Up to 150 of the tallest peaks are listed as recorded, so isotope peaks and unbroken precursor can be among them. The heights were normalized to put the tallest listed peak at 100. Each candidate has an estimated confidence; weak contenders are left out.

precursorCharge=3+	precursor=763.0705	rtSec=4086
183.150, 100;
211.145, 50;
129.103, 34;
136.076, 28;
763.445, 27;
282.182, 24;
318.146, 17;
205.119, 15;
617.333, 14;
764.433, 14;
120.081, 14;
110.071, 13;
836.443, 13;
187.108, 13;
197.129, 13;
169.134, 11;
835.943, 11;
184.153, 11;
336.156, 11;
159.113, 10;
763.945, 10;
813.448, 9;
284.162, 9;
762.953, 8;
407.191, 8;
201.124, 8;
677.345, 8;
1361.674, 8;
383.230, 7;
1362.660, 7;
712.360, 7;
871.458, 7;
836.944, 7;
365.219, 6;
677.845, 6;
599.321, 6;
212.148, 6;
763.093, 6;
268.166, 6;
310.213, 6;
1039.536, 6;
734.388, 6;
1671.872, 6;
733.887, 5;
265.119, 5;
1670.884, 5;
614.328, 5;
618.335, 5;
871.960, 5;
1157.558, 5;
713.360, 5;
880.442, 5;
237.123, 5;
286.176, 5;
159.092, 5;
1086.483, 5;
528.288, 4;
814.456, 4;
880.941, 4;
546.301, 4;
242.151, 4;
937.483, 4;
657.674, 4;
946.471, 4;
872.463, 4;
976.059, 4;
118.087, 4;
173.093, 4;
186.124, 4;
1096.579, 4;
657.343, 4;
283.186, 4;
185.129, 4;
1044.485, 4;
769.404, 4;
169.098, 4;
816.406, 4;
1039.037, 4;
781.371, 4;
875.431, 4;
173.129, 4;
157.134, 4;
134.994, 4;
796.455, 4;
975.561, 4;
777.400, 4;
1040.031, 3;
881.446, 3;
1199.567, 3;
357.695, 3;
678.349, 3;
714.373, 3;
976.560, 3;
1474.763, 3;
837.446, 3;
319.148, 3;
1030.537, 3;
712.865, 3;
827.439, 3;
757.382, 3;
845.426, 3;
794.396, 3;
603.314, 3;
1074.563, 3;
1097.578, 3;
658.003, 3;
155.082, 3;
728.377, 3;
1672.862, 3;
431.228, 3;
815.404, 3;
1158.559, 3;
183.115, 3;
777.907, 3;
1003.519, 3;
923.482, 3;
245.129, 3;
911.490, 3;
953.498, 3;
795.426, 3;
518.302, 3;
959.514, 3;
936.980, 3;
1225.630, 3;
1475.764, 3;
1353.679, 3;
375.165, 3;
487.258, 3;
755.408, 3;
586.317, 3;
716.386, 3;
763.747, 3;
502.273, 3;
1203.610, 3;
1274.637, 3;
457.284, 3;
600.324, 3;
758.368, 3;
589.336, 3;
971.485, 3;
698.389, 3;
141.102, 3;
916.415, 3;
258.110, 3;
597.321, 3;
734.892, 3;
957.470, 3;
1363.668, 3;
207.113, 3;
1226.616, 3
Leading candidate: PLATYAPVISAEKAYHEQLSV
Estimated confidence: near certain, 99%
PTMs: none
Chemical formula: C105H163N25O32
Precursor mass error: +0.0 ppm
Matched intensity: 61%
Bonds covered: 15 of 20
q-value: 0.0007
Residues the ladder does not order: P1-L2, P7-V8, H16-L19
Fragment annotation: 110.071 is Imm-H, 118.087 is y1, 136.076 is Imm-Y, 141.102 is AP-28 internal, 155.082 is AT-18 internal, 157.134 is LA-28 internal, 169.098 is AP internal, 169.134 is PV-28 internal, 173.093 is AT internal, 173.129 is IS-28 internal, 183.115 is IS-18 internal, 183.150 is a2, 184.153 is a2 isotope, 185.129 is LA internal, 187.108 is y2-18, 197.129 is PV internal, 201.124 is IS internal, 205.119 is y2, 211.145 is b2, 212.148 is b2 isotope, 237.123 is TY-28 internal, 242.151 is QL internal, 258.110 is EQ internal, 265.119 is TY internal, 268.166 is APV internal, 282.182 is b3, 283.186 is b3 isotope, 286.176 is LAT internal, 310.213 is PVI internal, 318.146 is ATY-18 internal, 319.148 is ATY-18 internal isotope, 336.156 is ATY internal, 365.219 is b4-18, 383.230 is b4, 407.191 is ATYA internal, 431.228 is YAPV internal, 518.302 is a5, 528.288 is b5-18, 546.301 is b5, 589.336 is a6, 599.321 is b6-18, 600.324 is b6-18 isotope, 617.333 is b6, 618.335 is b6 isotope, 698.389 is b14-17^2, 712.360 is y6, 713.360 is y6 isotope, 813.448 is b8, 814.456 is b8 isotope, 827.439 is y15-17^2, 835.943 is y15^2, 836.443 is y15^2 isotope, 836.944 is y15^2 2nd isotope, 837.446 is y15^2 3rd isotope, 871.458 is y16^2, 871.960 is y16^2 isotope, 872.463 is y16^2 2nd isotope, 875.431 is y7, 946.471 is y8, 1003.519 is y18^2, 1030.537 is y19-17^2, 1039.037 is y19^2, 1039.536 is y19^2 isotope, 1040.031 is y19^2 2nd isotope, 1074.563 is y9, 1203.610 is y10, 1274.637 is y11, 1361.674 is y12, 1474.763 is y13, 1475.764 is y13 isotope, 1670.884 is y15

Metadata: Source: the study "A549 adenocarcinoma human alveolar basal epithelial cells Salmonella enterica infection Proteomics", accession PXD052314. Species in the dataset: Escherichia coli and Homo sapiens. Take into account that no protease digestion was applied to these peptides. These are HCD spectra acquired on Orbitrap Exploris 480.